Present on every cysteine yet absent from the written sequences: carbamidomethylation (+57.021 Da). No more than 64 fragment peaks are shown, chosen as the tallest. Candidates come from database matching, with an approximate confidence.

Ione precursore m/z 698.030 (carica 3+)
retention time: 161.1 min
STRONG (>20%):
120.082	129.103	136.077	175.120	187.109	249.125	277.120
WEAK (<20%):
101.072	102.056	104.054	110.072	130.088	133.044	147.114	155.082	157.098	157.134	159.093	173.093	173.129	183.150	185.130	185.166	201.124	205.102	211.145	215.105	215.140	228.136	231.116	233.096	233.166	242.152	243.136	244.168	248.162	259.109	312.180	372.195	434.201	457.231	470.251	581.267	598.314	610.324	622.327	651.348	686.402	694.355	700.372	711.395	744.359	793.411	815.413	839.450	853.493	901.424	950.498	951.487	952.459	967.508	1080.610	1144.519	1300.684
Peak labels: 175.120 (y1); 312.180 (y2); 470.251 (y4); 598.314 (y5); 711.395 (y6); 839.450 (y7); 967.508 (y8); 1080.610 (y9); 622.327 (y10^2+); 1300.684 (y11); 700.372 (y12^2+); 277.120 (b2); 694.355 (y6-17); 950.498 (y8-17); 259.109 (b2-18); 372.195 (b3-18); 102.056 (a1); 249.125 (a2); 129.103 (VG-28 internal); 155.082 (AT-18 internal); 157.098 (VG internal); 157.134 (LA-28 internal); 173.093 (AT internal); 185.130 (LA internal); 205.102 (TM-28 internal); 231.116 (MV internal); 233.096 (TM internal); 242.152 (LQ internal); 101.072 (immonium Q); 104.054 (immonium M); 110.072 (immonium H); 120.082 (immonium F); 136.077 (immonium Y)
Top hit: EFLATMVGYLQQLQSAHR
Probability: 99%
Mods: none | Molecular formula: C93H146N26O27S | Monoisotopic mass: 2091.0571 Da | Species: Candida albicans | Neutral mass: 2091.068 Da

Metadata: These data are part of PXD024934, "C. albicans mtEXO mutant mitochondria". organism=Candida albicans. Sample details: material: isolated mitochondria; extract: FASP trypsin digest. The proteins underwent trypsin digestion. Acquisition: HCD on LTQ Orbitrap Elite.